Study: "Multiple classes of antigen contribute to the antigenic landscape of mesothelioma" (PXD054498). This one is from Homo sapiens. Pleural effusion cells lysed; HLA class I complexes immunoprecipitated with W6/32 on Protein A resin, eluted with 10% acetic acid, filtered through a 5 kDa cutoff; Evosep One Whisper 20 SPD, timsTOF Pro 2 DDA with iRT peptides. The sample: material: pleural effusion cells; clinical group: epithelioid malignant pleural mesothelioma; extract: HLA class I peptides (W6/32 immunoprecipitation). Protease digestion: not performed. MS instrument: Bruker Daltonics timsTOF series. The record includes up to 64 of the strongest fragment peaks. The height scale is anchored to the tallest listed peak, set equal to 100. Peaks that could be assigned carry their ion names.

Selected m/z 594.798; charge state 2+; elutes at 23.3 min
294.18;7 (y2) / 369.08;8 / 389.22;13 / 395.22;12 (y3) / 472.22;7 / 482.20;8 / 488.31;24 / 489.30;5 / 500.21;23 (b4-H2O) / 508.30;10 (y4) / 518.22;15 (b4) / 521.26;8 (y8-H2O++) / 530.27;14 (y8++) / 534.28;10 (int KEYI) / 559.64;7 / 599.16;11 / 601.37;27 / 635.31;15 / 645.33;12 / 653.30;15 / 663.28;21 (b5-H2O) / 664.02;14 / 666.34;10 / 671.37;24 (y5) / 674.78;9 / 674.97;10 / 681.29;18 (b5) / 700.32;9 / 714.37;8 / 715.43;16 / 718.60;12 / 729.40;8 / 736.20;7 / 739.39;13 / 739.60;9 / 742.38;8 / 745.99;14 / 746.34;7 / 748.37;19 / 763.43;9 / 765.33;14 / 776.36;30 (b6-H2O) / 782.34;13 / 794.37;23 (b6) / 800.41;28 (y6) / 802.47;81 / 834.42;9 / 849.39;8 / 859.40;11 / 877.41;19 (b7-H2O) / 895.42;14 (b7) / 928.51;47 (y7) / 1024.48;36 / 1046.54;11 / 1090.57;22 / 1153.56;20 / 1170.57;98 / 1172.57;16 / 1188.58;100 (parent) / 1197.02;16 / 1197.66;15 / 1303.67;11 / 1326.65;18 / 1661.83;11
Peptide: EMKEYITKF (confidence 99%)
PTMs: none; Formula: C55H85N11O16S; Calculated monoisotopic mass: 1187.5896 Da; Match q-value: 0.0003; Organism: Homo sapiens; Neutral mass: 1187.581 Da; Order not shown by the fragments: K8-F9